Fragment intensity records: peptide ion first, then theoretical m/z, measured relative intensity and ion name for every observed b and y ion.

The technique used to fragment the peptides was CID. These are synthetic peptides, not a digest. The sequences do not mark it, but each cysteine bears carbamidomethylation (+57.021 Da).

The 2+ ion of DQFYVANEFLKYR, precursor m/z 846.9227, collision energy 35
[244.093]=60 (b2)
[338.182]=105 (y2)
[391.161]=250 (b3)
[428.240]=2 (y6^2+)
[466.277]=134 (y3)
[485.261]=5 (y7^2+)
[520.780]=31 (y8^2+)
[554.225]=106 (b4)
[570.314]=64 (y9^2+)
[579.361]=97 (y4)
[651.846]=245 (y10^2+)
[653.293]=80 (b5)
[678.335]=3 (b11^2+)
[724.330]=46 (b6)
[725.380]=585 (y11^2+)
[726.430]=217 (y5)
[759.867]=3 (b12^2+)
[789.409]=380 (y12^2+)
[838.373]=83 (b7)
[855.472]=107 (y6)
[967.416]=56 (b8)
[969.515]=410 (y7)
[1040.552]=1000 (y8)
[1114.484]=29 (b9)
[1139.621]=572 (y9)
[1227.568]=40 (b10)
[1302.684]=285 (y10)
[1355.663]=4 (b11)
[1449.753]=99 (y11)
[1518.726]=45 (b12)

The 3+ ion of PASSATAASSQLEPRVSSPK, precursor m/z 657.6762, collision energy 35
[209.618]=1 (y4^2+)
[244.166]=29 (y2)
[256.129]=45 (b3)
[259.153]=3 (y5^2+)
[331.198]=10 (y3)
[337.203]=1 (y6^2+)
[343.161]=25 (b4)
[385.730]=110 (y7^2+)
[414.198]=44 (b5)
[418.230]=7 (y4)
[450.251]=13 (y8^2+)
[515.246]=26 (b6)
[517.298]=6 (y5)
[570.822]=23 (y10^2+)
[586.283]=29 (b7)
[614.338]=60 (y11^2+)
[673.399]=7 (y6)
[693.373]=183 (y13^2+)
[727.865]=11 (b15^2+)
[728.891]=260 (y14^2+)
[744.352]=13 (b9)
[770.452]=120 (y7)
[777.400]=31 (b16^2+)
[779.415]=585 (y15^2+)
[814.934]=366 (y16^2+)
[820.916]=7 (b17^2+)
[831.384]=5 (b10)
[858.450]=254 (y17^2+)
[864.432]=69 (b18^2+)
[901.966]=1000 (y18^2+)
[912.958]=12 (b19^2+)
[937.484]=239 (y19^2+)
[959.443]=14 (b11)
[1012.579]=18 (y9)
[1072.527]=17 (b12)
[1140.637]=7 (y10)
[1201.570]=10 (b13)
[1227.669]=5 (y11)
[1298.622]=1 (b14)
[1314.701]=6 (y12)
[1385.738]=7 (y13)
[1456.775]=1 (y14)

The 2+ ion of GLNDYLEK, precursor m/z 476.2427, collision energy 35
[147.113]=23 (y1)
[171.113]=155 (b2)
[276.155]=59 (y2)
[285.156]=25 (b3)
[334.169]=1 (y5^2+)
[389.239]=55 (y3)
[391.190]=123 (y6^2+)
[400.183]=28 (b4)
[447.732]=20 (y7^2+)
[552.303]=56 (y4)
[563.246]=25 (b5)
[667.330]=150 (y5)
[676.330]=48 (b6)
[781.373]=1000 (y6)
[805.373]=67 (b7)
[894.457]=1 (y7)

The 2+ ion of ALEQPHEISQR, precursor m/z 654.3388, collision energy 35
[185.128]=8 (b2)
[303.178]=18 (y2)
[314.171]=60 (b3)
[385.201]=108 (y6^2+)
[390.210]=209 (y3)
[433.728]=81 (y7^2+)
[442.230]=56 (b4)
[459.738]=5 (b8^2+)
[497.757]=59 (y8^2+)
[503.254]=156 (b9^2+)
[503.294]=156 (y4)
[539.282]=21 (b5)
[562.278]=178 (y9^2+)
[567.283]=8 (b10^2+)
[618.820]=100 (y10^2+)
[632.336]=172 (y5)
[676.341]=42 (b6)
[769.395]=95 (y6)
[805.384]=82 (b7)
[866.448]=1000 (y7)
[918.468]=181 (b8)
[994.506]=81 (y8)
[1005.500]=15 (b9)
[1123.549]=57 (y9)
[1133.559]=31 (b10)

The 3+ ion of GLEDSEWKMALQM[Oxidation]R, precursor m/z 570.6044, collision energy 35
[171.113]=28 (b2)
[175.119]=10 (y1)
[225.610]=4 (y3^2+)
[282.152]=24 (y4^2+)
[300.155]=16 (b3)
[317.671]=47 (y5^2+)
[322.154]=23 (y2)
[383.191]=8 (y6^2+)
[415.182]=22 (b4)
[447.238]=31 (y7^2+)
[450.213]=124 (y3)
[473.219]=19 (b8^2+)
[502.214]=28 (b5)
[538.740]=22 (b9^2+)
[540.278]=108 (y8^2+)
[563.297]=158 (y4)
[574.258]=3 (b10^2+)
[604.799]=30 (y9^2+)
[630.800]=85 (b11^2+)
[631.257]=85 (b6)
[634.334]=312 (y5)
[648.315]=83 (y10^2+)
[694.829]=12 (b12^2+)
[705.829]=314 (y11^2+)
[765.375]=38 (y6)
[768.347]=4 (b13^2+)
[770.350]=1000 (y12^2+)
[817.336]=23 (b7)
[826.892]=3 (y13^2+)
[893.470]=1 (y7)
[945.431]=16 (b8)
[1076.472]=8 (b9)
[1079.549]=2 (y8)
[1147.509]=14 (b10)
[1260.593]=3 (b11)

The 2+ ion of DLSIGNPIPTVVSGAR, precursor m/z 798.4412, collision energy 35
[229.118]=4 (b2)
[246.156]=1 (y2)
[303.178]=10 (y3)
[316.150]=24 (b3)
[390.210]=70 (y4)
[393.727]=7 (y8^2+)
[429.234]=17 (b4)
[450.269]=6 (y9^2+)
[486.256]=32 (b5)
[489.278]=111 (y5)
[498.795]=13 (y10^2+)
[584.328]=39 (y12^2+)
[588.346]=30 (y6)
[600.299]=139 (b6)
[640.870]=65 (y13^2+)
[684.386]=110 (y14^2+)
[689.394]=23 (y7)
[697.352]=24 (b7)
[740.928]=6 (y15^2+)
[786.447]=799 (y8)
[810.436]=137 (b8)
[899.531]=50 (y9)
[907.488]=7 (b9)
[996.584]=1000 (y10)
[1008.536]=10 (b10)
[1107.604]=39 (b11)
[1110.627]=157 (y11)
[1167.648]=327 (y12)
[1206.673]=37 (b12)
[1280.732]=12 (y13)
[1293.705]=8 (b13)
[1350.726]=2 (b14)
[1367.764]=5 (y14)
[1421.763]=10 (b15)

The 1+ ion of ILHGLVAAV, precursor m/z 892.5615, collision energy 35
[260.160]=1 (y3)
[359.229]=1 (y4)
[364.234]=31 (b3)
[421.256]=42 (b4)
[472.313]=2 (y5)
[529.334]=6 (y6)
[534.340]=173 (b5)
[633.408]=529 (b6)
[666.393]=154 (y7)
[704.445]=613 (b7)
[775.482]=1000 (b8)
[779.477]=6 (y8)

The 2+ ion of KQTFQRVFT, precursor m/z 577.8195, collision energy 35
[253.142]=1 (b4^2+)
[257.161]=64 (b2)
[267.134]=50 (y2)
[325.685]=1 (y5^2+)
[358.208]=37 (b3)
[366.202]=4 (y3)
[395.222]=49 (b6^2+)
[399.219]=4 (y6^2+)
[444.756]=204 (b7^2+)
[449.743]=8 (y7^2+)
[505.277]=102 (b4)
[513.772]=60 (y8^2+)
[518.290]=1000 (b8^2+)
[522.303]=88 (y4)
[633.336]=32 (b5)
[650.362]=97 (y5)
[789.437]=46 (b6)
[797.430]=210 (y6)
[888.505]=89 (b7)
[898.478]=736 (y7)
[1026.537]=630 (y8)
[1035.573]=12 (b8)

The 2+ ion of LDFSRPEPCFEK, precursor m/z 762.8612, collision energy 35
[229.118]=4 (b2)
[276.155]=18 (y2)
[358.690]=3 (b6^2+)
[376.187]=6 (b3)
[405.179]=21 (y6^2+)
[423.211]=53 (b7^2+)
[423.224]=53 (y3)
[453.705]=2 (y7^2+)
[463.219]=7 (b4)
[531.755]=9 (y8^2+)
[575.271]=30 (y9^2+)
[583.254]=17 (y4)
[619.320]=126 (b5)
[625.287]=24 (b10^2+)
[648.806]=1000 (y10^2+)
[680.307]=388 (y5)
[689.808]=31 (b11^2+)
[706.319]=59 (y11^2+)
[716.373]=22 (b6)
[809.350]=4 (y6)
[845.415]=415 (b7)
[906.403]=169 (y7)
[942.468]=17 (b8)
[1062.504]=13 (y8)
[1102.499]=70 (b9)
[1149.536]=19 (y9)
[1249.567]=94 (b10)
[1296.604]=14 (y10)
[1378.610]=143 (b11)
[1411.631]=3 (y11)

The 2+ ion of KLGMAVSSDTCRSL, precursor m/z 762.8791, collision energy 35
[219.134]=1 (y2)
[242.186]=33 (b2)
[299.208]=22 (b3)
[344.197]=3 (b7^2+)
[375.235]=17 (y3)
[430.248]=52 (b4)
[445.226]=9 (b9^2+)
[463.206]=10 (y8^2+)
[501.285]=113 (b5)
[512.740]=13 (y9^2+)
[535.266]=77 (y4)
[548.259]=14 (y10^2+)
[600.354]=303 (b6)
[636.313]=621 (y5)
[642.290]=26 (y12^2+)
[653.816]=182 (b12^2+)
[687.386]=107 (b7)
[697.332]=147 (b13^2+)
[751.340]=91 (y6)
[774.418]=16 (b8)
[838.372]=257 (y7)
[889.445]=420 (b9)
[925.404]=1000 (y8)
[990.492]=23 (b10)
[1024.473]=508 (y9)
[1095.510]=460 (y10)
[1150.523]=19 (b11)
[1226.550]=65 (y11)
[1283.572]=531 (y12)
[1396.656]=189 (y13)

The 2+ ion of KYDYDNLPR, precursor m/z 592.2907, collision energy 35
[175.119]=19 (y1)
[250.153]=3 (y4^2+)
[272.172]=126 (y2)
[292.166]=70 (b2)
[307.666]=6 (y5^2+)
[343.145]=5 (b5^2+)
[385.256]=47 (y3)
[389.198]=52 (y6^2+)
[400.167]=6 (b6^2+)
[407.193]=163 (b3)
[499.299]=571 (y4)
[505.235]=47 (b8^2+)
[528.243]=57 (y8^2+)
[570.256]=80 (b4)
[614.326]=149 (y5)
[685.283]=285 (b5)
[777.389]=502 (y6)
[799.326]=15 (b6)
[892.416]=812 (y7)
[912.410]=94 (b7)
[1009.463]=14 (b8)
[1055.479]=1000 (y8)